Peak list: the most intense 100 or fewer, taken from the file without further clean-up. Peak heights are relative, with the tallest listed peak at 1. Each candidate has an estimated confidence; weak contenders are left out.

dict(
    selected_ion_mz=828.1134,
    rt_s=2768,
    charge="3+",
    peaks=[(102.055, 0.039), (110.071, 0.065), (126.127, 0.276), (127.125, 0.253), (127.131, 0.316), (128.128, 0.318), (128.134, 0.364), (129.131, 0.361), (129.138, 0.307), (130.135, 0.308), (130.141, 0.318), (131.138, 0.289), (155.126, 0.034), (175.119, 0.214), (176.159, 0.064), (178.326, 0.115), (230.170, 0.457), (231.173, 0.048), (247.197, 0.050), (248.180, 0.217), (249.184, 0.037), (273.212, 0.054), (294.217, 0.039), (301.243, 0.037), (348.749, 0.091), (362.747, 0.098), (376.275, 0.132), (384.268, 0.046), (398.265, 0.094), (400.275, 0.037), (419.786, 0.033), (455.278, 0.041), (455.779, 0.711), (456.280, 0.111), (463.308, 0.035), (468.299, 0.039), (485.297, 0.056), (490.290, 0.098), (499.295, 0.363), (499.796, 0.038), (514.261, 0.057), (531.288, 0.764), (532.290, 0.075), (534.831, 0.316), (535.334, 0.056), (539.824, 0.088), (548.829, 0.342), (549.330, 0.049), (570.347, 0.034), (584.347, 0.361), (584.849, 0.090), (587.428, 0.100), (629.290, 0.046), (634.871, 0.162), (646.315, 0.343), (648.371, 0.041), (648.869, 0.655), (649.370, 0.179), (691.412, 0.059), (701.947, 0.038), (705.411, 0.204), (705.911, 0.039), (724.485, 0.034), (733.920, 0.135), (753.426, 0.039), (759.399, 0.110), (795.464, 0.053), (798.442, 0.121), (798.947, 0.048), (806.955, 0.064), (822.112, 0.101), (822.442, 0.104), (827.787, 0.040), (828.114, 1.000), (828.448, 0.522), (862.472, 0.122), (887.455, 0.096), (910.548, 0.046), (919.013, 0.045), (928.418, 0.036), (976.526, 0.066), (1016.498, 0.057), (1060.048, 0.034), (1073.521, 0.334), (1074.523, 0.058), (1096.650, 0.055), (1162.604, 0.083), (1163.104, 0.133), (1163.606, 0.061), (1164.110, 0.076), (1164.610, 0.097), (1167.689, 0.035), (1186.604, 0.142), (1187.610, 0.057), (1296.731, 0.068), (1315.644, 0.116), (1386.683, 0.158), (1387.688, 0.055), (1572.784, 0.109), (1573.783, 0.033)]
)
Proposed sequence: (+229.16)-K(+229.16)HADSVAELGEQIDNLQ(+0.98)R
Confidence in the match: strong, 90%
Next best: -
Modifications: a TMT 6/10/11-plex tag on the N-terminus, a TMT 6/10/11-plex tag on K1 and deamidation on Q17
Calculated monoisotopic mass: 2481.3229 Da
Intensity explained: 83%
Cleavages seen: 15 of 17
Precursor neutral mass: 2481.318 Da
Fragment annotation: y1 175.119, y4 531.288, y5 646.315, y6 759.399, y7 887.455, y8 1016.498, y9 1073.521, y10 1186.604, y11 1315.644, y12 1386.683, y14 1572.784, b1 587.428, b1++ 294.217, b2 724.485, b2++ 362.747, b3++ 398.265, b4 910.548, b4++ 455.779, b5++ 499.295, b6 1096.650, b6++ 548.829, b7 1167.689, b7++ 584.347, b8 1296.731, b8++ 648.869, b9++ 705.411, b10++ 733.920, b11++ 798.442, b12++ 862.472, b13++ 919.013, b14++ 976.526, y4-NH3 514.261, y5-NH3 629.290, b5-H2O++ 490.290, b6-H2O++ 539.824, precursor-H2O+++ 822.112, precursor+++ 828.114, imm E 102.055, imm H 110.071, tag ion 230.170, reporter ion 126.127, reporter ion 127.125, reporter ion 127.131, reporter ion 128.128, reporter ion 128.134, reporter ion 129.131, reporter ion 129.138, reporter ion 130.135, reporter ion 130.141, reporter ion 131.138, tag ion iso1 231.173, b4++ iso1 456.280, b5++ iso1 499.796, y4 iso1 532.290, b6++ iso1 549.330, b7++ iso1 584.849, b8++ iso1 649.370, b9++ iso1 705.911, b11++ iso1 798.947, precursor-H2O+++ iso1 822.442, precursor+++ iso1 828.448, y9 iso1 1074.523, y10 iso1 1187.610, y12 iso1 1387.688, y14 iso1 1573.783

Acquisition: Derived from Mus musculus. The digesting enzyme was trypsin. The peptides were measured on Orbitrap Fusion Lumos.